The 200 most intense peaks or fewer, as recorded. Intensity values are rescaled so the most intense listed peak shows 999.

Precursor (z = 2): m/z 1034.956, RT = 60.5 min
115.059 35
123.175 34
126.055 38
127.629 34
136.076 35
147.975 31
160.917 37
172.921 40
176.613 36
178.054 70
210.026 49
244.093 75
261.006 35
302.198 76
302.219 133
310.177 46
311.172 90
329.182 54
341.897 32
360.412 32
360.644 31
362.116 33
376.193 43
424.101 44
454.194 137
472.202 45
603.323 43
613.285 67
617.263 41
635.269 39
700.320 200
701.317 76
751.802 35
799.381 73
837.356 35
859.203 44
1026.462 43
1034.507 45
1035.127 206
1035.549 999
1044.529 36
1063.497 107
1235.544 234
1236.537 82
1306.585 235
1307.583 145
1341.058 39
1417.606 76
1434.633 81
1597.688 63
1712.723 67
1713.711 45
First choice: EGGIDYQAGDTYVSTSDYK (0.99)
Mods: none
Theoretical neutral mass: 2067.8909 Da
Explained intensity: 41%
Species: Homo sapiens
Neutral mass: 2067.897 Da
Ion assignments: 1306.585 (y12); 1235.544 (y11); 700.320 (y6); 1307.583 (y12 isotope); 454.194 (b5-H2O); 1063.497 (y9); 1236.537 (y11 isotope); 1434.633 (y13); 1417.606 (y13-NH3); 244.093 (b3); 799.381 (y7); 1712.723 (y15); 613.285 (y5); 1597.688 (y14); 310.177 (y2); 472.202 (b5); 617.263 (b6-H2O); 635.269 (b6); 136.076 (immonium Y)

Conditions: The analysed material came from Homo sapiens. Recorded for this sample: strain: NB4; material: cells; extract: neutravidin pulldown of biotinylated proteins; method: BioID, label-free DDA, Q Exactive HF-X. The protein sample was treated with trypsin for digestion. MS2 fragmentation method: HCD.